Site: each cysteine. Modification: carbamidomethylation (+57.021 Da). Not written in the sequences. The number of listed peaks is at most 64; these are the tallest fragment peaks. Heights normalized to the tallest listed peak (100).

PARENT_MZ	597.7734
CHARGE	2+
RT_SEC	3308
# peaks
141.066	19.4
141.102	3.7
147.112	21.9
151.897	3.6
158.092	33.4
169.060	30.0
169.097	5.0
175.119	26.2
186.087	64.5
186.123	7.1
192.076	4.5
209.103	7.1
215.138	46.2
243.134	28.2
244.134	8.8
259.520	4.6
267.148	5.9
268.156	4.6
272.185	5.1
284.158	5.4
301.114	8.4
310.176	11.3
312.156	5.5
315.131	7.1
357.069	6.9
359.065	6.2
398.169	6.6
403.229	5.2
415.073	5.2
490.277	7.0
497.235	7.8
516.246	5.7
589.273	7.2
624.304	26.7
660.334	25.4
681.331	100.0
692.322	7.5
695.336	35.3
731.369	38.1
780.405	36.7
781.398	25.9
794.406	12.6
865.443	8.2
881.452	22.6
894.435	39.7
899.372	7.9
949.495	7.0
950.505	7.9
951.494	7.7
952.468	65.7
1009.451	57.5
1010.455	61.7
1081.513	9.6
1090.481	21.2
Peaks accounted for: 175.119 (y1 +R); 403.229 (y3 +VE); 660.334 (y5 +QE); 731.369 (y6 +A); 894.435 (y7 +Y); 1009.451 (y8 +D); 186.087 (b2 +NA); 301.114 (b3 +D); 169.060 (b2-NH3); 158.092 (a2); 1010.455 (y8 isotope)
Potential peptides:
1) NADYAQEVER (near certain)
PTMs: none; Elemental formula: C49H75N15O20; Backbone bonds with an ion: 6 of 9; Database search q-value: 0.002; Residues whose order the peaks leave open: N1-A2, Q6-E7, V8-E9

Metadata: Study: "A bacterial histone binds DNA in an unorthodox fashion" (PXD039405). Sample conditions: organism: Bdellovibrio bacteriovorus; material: cells; extract: whole cell extract; method: Q Exactive, HCD, 120 min gradient. Protease: trypsin. Fragmentation by HCD.